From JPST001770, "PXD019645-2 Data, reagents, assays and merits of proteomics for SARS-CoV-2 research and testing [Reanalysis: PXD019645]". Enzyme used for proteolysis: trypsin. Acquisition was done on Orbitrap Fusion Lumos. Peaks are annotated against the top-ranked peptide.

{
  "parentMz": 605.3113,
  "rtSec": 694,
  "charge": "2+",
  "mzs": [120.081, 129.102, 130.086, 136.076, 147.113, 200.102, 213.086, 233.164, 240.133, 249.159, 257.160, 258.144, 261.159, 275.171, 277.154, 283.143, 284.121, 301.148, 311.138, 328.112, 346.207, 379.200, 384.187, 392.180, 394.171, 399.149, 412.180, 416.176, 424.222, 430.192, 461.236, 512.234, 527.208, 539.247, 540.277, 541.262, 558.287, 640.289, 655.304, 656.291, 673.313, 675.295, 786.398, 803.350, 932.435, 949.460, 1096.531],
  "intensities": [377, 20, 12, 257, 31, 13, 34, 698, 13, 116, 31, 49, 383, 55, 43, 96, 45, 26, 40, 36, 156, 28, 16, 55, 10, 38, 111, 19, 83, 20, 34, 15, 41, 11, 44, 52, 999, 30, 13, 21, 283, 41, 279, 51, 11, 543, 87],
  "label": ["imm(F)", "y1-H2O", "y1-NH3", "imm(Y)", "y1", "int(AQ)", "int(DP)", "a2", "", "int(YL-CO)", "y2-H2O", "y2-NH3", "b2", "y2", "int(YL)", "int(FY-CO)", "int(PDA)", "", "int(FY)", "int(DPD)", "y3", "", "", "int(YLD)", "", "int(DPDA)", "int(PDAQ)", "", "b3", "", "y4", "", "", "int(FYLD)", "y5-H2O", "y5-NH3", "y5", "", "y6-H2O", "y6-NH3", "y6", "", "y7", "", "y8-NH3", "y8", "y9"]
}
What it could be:
1. LFYLDPDAQK | firm, 99%
Mods: none
Precursor mass error: +0.3 ppm
Matched intensity: 94%
Backbone bonds with an ion: 9 of 9
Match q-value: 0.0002
Neutral mass: 1208.608 Da